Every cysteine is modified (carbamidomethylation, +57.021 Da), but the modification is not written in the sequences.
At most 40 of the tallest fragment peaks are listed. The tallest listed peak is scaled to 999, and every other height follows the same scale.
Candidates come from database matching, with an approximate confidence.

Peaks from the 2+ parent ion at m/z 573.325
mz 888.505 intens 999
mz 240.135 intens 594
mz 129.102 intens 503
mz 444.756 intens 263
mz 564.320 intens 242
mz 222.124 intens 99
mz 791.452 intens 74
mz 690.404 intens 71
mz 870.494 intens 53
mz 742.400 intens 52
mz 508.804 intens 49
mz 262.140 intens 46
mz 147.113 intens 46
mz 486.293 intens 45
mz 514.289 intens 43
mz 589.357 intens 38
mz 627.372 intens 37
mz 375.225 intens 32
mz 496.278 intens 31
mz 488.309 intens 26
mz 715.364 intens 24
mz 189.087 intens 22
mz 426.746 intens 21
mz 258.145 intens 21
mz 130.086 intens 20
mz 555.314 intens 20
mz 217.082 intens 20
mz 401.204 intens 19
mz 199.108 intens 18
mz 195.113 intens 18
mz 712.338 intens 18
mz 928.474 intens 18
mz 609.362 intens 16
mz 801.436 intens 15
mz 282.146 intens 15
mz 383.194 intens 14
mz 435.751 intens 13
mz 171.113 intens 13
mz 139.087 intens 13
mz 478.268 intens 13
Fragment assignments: y1-H2O (129.102), y1-NH3 (130.086), y1 (147.113), int(PT-CO) (171.113), int(PT) (199.108), b2-H2O (240.135), b2 (258.145), y2 (262.140), y3 (375.225), int(PTTT) (401.204), y8-H2O^2 (435.751), y8^2 (444.756), y4 (488.309), y9^2 (508.804), int(PTTTL) (514.289), p-H2O^2 (564.320), y5 (589.357), int(PTTTLL) (627.372), y6 (690.404), y7 (791.452), y8-H2O (870.494), y8 (888.505)
First choice: EKPTTTLLDK (confidence 99%)
Modifications: none | Formula: C50H88N12O18 | Share of listed intensity explained: 87% | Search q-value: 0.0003 | Measured neutral mass: 1144.635 Da

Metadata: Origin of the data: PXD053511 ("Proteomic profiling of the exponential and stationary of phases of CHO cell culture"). The analysed material came from Cricetulus griseus. Experimental condition: strain: CHO-K1GS (non-antibody producing); material: cell pellet; medium: CD FortiCHO with 4 mM L-glutamine; treatment: cycloheximide before harvest; dose: 100 µg/ml for 5 min; time: 96 h (exponential phase). The proteins had been digested by trypsin. Mass spectrometer: Orbitrap Eclipse. Fragmentation method: HCD.